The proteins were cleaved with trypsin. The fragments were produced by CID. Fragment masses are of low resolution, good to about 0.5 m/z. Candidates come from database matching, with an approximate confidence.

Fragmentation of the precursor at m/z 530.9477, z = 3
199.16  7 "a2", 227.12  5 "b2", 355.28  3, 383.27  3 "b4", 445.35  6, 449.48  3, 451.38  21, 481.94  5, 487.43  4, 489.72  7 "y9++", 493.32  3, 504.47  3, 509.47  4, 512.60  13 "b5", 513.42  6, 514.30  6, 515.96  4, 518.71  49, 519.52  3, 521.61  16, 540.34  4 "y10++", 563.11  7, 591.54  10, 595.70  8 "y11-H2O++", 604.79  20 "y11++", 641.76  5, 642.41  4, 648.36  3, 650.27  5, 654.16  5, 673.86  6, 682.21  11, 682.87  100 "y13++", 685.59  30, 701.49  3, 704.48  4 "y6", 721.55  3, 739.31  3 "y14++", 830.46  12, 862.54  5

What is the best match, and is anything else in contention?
{"IIGVETGGC(cam)PHTAIR(+10)": "very high"}

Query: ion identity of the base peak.
The peak at m/z 682.87 is y13++: the last 13 residues (GVETGGCPHTAIR), charge 2+.